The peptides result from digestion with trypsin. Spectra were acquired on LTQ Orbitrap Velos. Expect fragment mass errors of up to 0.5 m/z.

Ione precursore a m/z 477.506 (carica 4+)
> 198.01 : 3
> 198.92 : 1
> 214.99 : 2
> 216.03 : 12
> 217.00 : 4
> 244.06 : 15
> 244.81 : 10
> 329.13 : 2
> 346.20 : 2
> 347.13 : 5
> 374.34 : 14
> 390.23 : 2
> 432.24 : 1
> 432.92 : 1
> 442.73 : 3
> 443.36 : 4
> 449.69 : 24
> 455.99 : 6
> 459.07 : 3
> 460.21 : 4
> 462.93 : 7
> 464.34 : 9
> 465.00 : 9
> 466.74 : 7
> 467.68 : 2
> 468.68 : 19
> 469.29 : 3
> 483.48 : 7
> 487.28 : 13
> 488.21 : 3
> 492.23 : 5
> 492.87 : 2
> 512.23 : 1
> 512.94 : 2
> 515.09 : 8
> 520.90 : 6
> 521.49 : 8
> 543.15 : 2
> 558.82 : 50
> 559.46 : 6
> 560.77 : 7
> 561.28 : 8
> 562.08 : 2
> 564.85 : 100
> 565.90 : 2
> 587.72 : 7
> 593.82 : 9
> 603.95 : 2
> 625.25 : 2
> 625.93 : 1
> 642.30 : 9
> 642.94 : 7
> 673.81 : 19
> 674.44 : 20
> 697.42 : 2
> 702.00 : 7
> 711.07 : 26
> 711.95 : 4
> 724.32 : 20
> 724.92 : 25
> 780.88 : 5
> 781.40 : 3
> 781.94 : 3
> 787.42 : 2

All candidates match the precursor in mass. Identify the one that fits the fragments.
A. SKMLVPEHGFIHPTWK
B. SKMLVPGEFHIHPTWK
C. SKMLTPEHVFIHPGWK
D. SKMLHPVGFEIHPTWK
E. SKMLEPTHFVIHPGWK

SKMLTPEHVFIHPGWK, choice C.

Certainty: 0.99
Interpreted peaks: y(3) = 390.23 | y(4) = 487.28 | y(4)(2+) = 244.06 | y(8)(2+) = 492.23 | y(9)(2+) = 560.77 | y(9)(3+) = 374.34 | y(11)(2+) = 673.81 | y(11)(3+) = 449.69 | y(12)(2+) = 724.32 | y(13)(2+) = 780.88 | y(14)(3+) = 564.85 | b(2) = 216.03 | b(3) = 347.13 | b(4) = 460.21 | b(5) = 561.28 | b(7) = 787.42 | b(8)(2+) = 462.93 | b(11)(2+) = 642.30 | b(12)(2+) = 711.07 | y(14)-H2O(3+) = 558.82 | b(3)-H2O = 329.13 | y(4) M+1 = 488.21